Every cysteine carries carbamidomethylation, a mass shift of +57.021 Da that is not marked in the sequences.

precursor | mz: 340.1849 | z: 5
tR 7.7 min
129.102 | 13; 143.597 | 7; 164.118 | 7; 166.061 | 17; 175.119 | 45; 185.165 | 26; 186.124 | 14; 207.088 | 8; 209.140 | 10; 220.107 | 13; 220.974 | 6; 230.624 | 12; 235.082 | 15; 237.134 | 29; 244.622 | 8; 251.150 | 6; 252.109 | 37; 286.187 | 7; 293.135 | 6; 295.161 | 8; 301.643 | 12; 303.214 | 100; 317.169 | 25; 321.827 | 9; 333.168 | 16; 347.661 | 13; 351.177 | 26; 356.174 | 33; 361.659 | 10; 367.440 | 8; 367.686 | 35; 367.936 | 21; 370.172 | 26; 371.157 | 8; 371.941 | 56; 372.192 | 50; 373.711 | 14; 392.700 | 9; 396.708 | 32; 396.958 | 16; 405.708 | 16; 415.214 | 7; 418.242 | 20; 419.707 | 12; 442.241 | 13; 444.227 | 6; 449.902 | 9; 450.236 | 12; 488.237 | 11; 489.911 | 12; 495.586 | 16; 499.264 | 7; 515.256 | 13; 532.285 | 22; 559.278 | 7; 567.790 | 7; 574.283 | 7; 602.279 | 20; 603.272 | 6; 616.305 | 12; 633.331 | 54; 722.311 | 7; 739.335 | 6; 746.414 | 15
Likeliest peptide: LVHNVHNHITNDKR
Conf.: secure
Also possible: none close
PTMs: none
Elemental formula: C72H117N27O21
Precursor mass error: -2.1 ppm
Bonds covered: 11 of 13
Protein match: Uncharacterized protein C14orf93 (C14orf93, Q9H972)
Protein positions: 308-321
Peak labels: 303.214 = y2+ | 633.331 = y5+ | 175.119 = y1+ | 185.165 = a2+ | 351.177 = int VHN | 317.169 = y5++ | 532.285 = y4+ | 418.242 = y3+ | 495.586 = y12+++ | 746.414 = y6+ | 373.711 = y6++ | 515.256 = y4-NH3+ | 442.241 = y7++ | 616.305 = y5-NH3+ | 450.236 = y11+++ M+1 | 488.237 = int HNVH | 449.902 = y11+++ | 295.161 = y7+++ | 143.597 = y2-NH3++ | 499.264 = y8++ | 567.790 = y9++ | 286.187 = y2-NH3+ | 559.278 = y9-NH3++

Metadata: The sample was prepared from Homo sapiens. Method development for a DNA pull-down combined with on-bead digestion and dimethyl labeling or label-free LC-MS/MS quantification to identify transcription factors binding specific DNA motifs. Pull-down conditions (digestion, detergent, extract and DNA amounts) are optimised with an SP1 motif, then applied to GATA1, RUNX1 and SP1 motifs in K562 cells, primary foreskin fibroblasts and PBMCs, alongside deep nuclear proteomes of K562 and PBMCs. Proteolytic enzyme: trypsin. Fragmented by HCD.